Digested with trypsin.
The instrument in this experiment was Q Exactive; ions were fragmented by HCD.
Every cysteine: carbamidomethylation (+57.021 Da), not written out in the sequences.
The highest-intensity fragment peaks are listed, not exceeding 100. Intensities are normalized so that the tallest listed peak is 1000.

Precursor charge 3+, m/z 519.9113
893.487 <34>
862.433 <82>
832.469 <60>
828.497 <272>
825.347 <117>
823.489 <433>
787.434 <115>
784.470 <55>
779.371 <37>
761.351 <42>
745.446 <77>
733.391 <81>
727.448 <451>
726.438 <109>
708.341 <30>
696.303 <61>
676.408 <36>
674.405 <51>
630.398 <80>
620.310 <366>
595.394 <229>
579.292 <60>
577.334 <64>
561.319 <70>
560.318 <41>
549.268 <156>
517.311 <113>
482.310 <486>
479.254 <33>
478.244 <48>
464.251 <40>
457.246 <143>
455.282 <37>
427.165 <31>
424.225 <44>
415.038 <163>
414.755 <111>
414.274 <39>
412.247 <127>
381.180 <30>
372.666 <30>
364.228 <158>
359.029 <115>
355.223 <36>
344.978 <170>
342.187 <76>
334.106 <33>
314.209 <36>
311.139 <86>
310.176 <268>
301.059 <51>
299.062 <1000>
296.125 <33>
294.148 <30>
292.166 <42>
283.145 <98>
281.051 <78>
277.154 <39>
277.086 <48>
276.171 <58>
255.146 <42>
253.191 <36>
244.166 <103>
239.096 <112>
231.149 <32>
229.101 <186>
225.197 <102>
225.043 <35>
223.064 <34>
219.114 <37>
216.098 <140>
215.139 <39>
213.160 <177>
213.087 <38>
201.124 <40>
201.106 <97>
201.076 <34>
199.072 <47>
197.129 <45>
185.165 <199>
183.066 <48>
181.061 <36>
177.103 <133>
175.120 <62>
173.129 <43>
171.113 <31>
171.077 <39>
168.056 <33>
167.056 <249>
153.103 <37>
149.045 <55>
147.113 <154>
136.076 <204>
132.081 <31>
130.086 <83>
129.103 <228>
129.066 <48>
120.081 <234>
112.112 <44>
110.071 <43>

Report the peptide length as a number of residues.
A total of 12 residues.

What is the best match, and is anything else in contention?
KFSGEM(+15.99)EIYFYK
Confidence: high, 90%

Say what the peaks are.
y4 620.31; y2 310.18; immonium F 120.08; y1-18 129.10; immonium Y 136.08; b5 549.27; y1 147.11; y3 457.25; b7 825.35; y1-17 130.09; y6 862.43; y5 733.39; b6 696.30; b2 276.17; y2-18 292.17; b7-64 761.35; p(2+) 779.37
Apparently also in the isolation window: LVTPLTLQR [z=2] - y1 175.12; b2 213.16; b3 314.21; y4 517.31; y5 630.40; y6 727.45; y7 828.50